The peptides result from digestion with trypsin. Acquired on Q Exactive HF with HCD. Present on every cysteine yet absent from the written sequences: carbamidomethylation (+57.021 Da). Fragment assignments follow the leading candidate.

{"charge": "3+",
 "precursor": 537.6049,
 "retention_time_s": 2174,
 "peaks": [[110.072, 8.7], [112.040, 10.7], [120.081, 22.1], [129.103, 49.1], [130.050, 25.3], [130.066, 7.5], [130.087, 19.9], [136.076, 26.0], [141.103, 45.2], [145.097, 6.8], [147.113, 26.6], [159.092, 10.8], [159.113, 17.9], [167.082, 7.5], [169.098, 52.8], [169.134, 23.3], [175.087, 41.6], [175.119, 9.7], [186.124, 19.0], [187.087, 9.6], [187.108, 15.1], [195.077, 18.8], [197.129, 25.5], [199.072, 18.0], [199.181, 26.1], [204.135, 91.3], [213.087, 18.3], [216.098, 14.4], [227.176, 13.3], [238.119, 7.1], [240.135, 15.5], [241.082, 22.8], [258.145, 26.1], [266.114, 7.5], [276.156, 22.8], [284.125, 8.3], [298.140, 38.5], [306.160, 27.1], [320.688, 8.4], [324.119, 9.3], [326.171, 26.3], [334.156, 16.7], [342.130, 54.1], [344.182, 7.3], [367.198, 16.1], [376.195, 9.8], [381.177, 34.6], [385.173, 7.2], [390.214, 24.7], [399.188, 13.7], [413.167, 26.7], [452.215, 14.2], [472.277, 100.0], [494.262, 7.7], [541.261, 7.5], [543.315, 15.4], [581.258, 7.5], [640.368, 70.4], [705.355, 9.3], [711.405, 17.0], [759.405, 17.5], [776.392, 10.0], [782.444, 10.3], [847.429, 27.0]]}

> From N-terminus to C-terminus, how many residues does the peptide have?
The peptide has 16 residues.

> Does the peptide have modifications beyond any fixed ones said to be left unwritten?
Yes, the peptide is modified: acetylation on the N-terminus.

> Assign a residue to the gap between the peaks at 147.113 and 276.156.
Gap 129.043: glutamate (E), residue mass 129.043.

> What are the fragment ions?
y1+ 147.113
y2+ 276.156
y4+ 472.277
y5+ 543.315
y6+ 640.368
y6++ 320.688
y7+ 711.405
y8+ 782.444
b1+ 130.050
y1-H2O+ 129.103
y1-NH3+ 130.087
y2-H2O+ 258.145
b2-H2O+ 241.082
b3-H2O+ 342.130
b4-H2O+ 413.167
b6-H2O+ 581.258
int(APA) 240.135
int(PAE) 298.140
int(PVE) 326.171
int(ETAP) 399.188
int(PAPVE) 494.262
int(PAETAA) 541.261

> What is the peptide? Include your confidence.
(ac)-SETAPAETAAPAPVEK
How sure: 99%
Probably mixed in: ILAATIDNSR, charge 2, m/z 537.30; its peaks: y1+ 175.119, b2+ 227.176, y3+ 376.195, y6+ 705.355, y7+ 776.392, y8+ 847.429